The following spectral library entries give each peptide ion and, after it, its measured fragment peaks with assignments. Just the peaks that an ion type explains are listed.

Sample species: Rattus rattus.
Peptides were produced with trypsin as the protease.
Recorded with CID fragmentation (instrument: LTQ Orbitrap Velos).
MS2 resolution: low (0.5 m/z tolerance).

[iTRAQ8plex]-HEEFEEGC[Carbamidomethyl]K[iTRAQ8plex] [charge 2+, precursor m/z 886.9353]
m/z:414.4, I:37, label:a1;
m/z:442.3, I:69, label:b1;
m/z:451.4, I:32, label:y1;
m/z:571.4, I:56, label:b2;
m/z:668.5, I:87, label:y3;
m/z:700.5, I:87, label:b3;
m/z:701.4, I:17, label:b3 iso1;
m/z:779.5, I:27, label:y4-18;
m/z:797.5, I:49, label:y4;
m/z:819.6, I:19, label:a4;
m/z:847.6, I:47, label:b4;
m/z:848.6, I:16, label:b4 iso1;
m/z:926.6, I:27, label:y5;
m/z:976.6, I:79, label:b5;
m/z:977.6, I:28, label:b5 iso1;
m/z:1073.6, I:70, label:y6;
m/z:1074.6, I:25, label:y6 iso1;
m/z:1105.6, I:100, label:b6;
m/z:1106.6, I:47, label:b6 iso1;
m/z:1162.6, I:18, label:b7;
m/z:1163.6, I:13, label:b7 iso1;
m/z:1184.7, I:18, label:y7-18;
m/z:1202.6, I:56, label:y7;
m/z:1203.6, I:30, label:y7 iso1;
m/z:1313.7, I:16, label:y8-18;
m/z:1322.6, I:25, label:b8;
m/z:1331.6, I:78, label:y8;
m/z:1332.6, I:38, label:y8 iso1
Estimated probability: 0.99

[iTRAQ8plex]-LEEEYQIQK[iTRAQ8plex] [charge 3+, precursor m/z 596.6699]
m/z:290.4, I:15, label:y2^2;
m/z:346.9, I:12, label:y3^2;
m/z:403.3, I:12, label:b4^2;
m/z:410.9, I:6, label:y4^2;
m/z:418.4, I:18, label:b1;
m/z:434.4, I:8, label:y1-17;
m/z:451.4, I:100, label:y1;
m/z:452.4, I:16, label:y1 iso1;
m/z:484.9, I:43, label:b5^2;
m/z:492.5, I:9, label:y5^2;
m/z:547.4, I:21, label:b2;
m/z:548.9, I:30, label:b6^2;
m/z:561.4, I:43, label:y2-18;
m/z:605.5, I:48, label:b7^2;
m/z:660.6, I:4, label:b8-18^2;
m/z:676.5, I:11, label:b3;
m/z:692.5, I:51, label:y3;
m/z:693.6, I:12, label:y3 iso1;
m/z:805.5, I:84, label:b4;
m/z:806.5, I:21, label:b4 iso1;
m/z:820.6, I:5, label:y4;
m/z:968.6, I:16, label:b5;
m/z:969.6, I:5, label:b5 iso1;
m/z:1096.6, I:70, label:b6;
m/z:1097.6, I:27, label:b6 iso1;
m/z:1209.7, I:8, label:b7;
m/z:1210.6, I:6, label:b7 iso1
Estimated probability: 0.99

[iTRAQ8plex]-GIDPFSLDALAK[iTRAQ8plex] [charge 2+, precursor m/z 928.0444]
m/z:362.4, I:12, label:b1;
m/z:447.4, I:5, label:a2;
m/z:451.4, I:13, label:y1;
m/z:475.4, I:11, label:b2;
m/z:522.4, I:8, label:y2;
m/z:590.4, I:100, label:b3;
m/z:591.4, I:22, label:b3 iso1;
m/z:635.5, I:4, label:y3;
m/z:706.6, I:21, label:y4;
m/z:707.6, I:6, label:y4 iso1;
m/z:821.6, I:7, label:y5;
m/z:822.6, I:5, label:y5 iso1;
m/z:834.6, I:6, label:b5;
m/z:893.6, I:4, label:a6;
m/z:1016.7, I:4, label:b7-18;
m/z:1021.9, I:7, label:y7;
m/z:1034.8, I:4, label:b7;
m/z:1149.7, I:18, label:b8;
m/z:1150.7, I:11, label:b8 iso1;
m/z:1220.7, I:6, label:b9;
m/z:1221.7, I:3, label:b9 iso1;
m/z:1247.8, I:4, label:y9-18;
m/z:1265.8, I:75, label:y9;
m/z:1266.8, I:49, label:y9 iso1;
m/z:1305.8, I:3, label:a10;
m/z:1333.8, I:7, label:b10;
m/z:1334.8, I:5, label:b10 iso1;
m/z:1380.8, I:6, label:y10;
m/z:1381.8, I:6, label:y10 iso1;
m/z:1404.8, I:9, label:b11;
m/z:1405.8, I:8, label:b11 iso1
Estimated probability: 0.99

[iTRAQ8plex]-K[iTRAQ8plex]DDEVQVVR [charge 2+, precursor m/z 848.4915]
m/z:484.4, I:8, label:y4-17;
m/z:501.4, I:7, label:y4;
m/z:600.4, I:40, label:y5;
m/z:601.4, I:7, label:y5 iso1;
m/z:662.6, I:26, label:b6^2;
m/z:711.6, I:24, label:y6-18;
m/z:712.5, I:10, label:y6-18 iso1;
m/z:729.5, I:100, label:y6;
m/z:730.5, I:35, label:y6 iso1;
m/z:737.6, I:52, label:b1;
m/z:738.6, I:31, label:b1 iso1;
m/z:852.6, I:28, label:b2;
m/z:853.6, I:10, label:b2 iso1;
m/z:941.6, I:6, label:y8-18;
m/z:942.5, I:9, label:y8-17;
m/z:959.7, I:47, label:y8;
m/z:960.6, I:15, label:y8 iso1;
m/z:967.6, I:65, label:b3;
m/z:968.6, I:16, label:b3 iso1;
m/z:1096.7, I:12, label:b4;
m/z:1195.7, I:6, label:b5;
m/z:1323.8, I:5, label:b6;
m/z:1422.9, I:5, label:b7;
m/z:1521.8, I:15, label:b8;
m/z:1522.9, I:9, label:b8 iso1
Estimated probability: 0.99